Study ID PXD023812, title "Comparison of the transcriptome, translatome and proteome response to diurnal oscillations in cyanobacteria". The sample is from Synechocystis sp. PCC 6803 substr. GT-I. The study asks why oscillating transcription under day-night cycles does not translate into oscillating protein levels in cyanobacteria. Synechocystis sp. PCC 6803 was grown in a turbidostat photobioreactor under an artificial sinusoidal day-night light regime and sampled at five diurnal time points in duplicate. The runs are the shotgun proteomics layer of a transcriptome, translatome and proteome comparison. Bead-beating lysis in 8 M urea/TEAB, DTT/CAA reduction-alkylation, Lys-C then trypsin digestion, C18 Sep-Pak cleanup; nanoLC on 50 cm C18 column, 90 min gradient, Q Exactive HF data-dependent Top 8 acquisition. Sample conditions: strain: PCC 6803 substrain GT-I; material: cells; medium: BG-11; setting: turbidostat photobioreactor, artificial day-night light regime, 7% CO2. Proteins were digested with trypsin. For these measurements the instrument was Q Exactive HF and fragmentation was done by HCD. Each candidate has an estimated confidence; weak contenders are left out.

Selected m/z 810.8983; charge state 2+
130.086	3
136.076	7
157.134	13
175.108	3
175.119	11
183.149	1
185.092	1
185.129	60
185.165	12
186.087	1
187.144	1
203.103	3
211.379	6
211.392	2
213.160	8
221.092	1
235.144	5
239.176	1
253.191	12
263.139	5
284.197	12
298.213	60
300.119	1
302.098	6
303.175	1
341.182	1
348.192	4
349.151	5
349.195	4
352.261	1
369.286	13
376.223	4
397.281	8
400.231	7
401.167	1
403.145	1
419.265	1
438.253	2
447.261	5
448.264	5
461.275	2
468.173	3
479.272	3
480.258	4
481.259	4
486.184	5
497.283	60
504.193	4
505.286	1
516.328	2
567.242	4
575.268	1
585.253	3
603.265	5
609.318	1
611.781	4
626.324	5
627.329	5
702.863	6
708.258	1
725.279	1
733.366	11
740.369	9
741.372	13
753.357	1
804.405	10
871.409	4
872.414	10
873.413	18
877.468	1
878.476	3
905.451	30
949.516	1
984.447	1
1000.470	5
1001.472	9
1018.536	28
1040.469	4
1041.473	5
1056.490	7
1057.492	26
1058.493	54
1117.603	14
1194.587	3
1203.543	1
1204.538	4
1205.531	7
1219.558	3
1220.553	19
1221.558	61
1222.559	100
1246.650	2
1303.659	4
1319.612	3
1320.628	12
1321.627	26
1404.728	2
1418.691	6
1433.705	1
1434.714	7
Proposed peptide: TTDGEVITAGQMLER
Reliability: very high
PTMs: none | Theoretical neutral mass: 1619.7825 Da | Intensity explained: 16% | Backbone bonds with an ion: 10 of 14 | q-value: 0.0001 | Source protein: ABC transporter (sll0912, P74317) | Species: Synechocystis sp. | Precursor neutral mass: 1619.782 Da
Peak annotations:
a2 175.108
y1 175.119
b2-18 185.092
b2 203.103
b3-18 300.119
b5-18 486.184
b5 504.193
a6 575.268
b6-18 585.253
b6 603.265
y6 733.366
y7 804.405
y8 905.451
y9 1018.536
b11-17 1056.490
y10 1117.603
b12 1204.538
y11 1246.650
y12 1303.659
y13 1418.691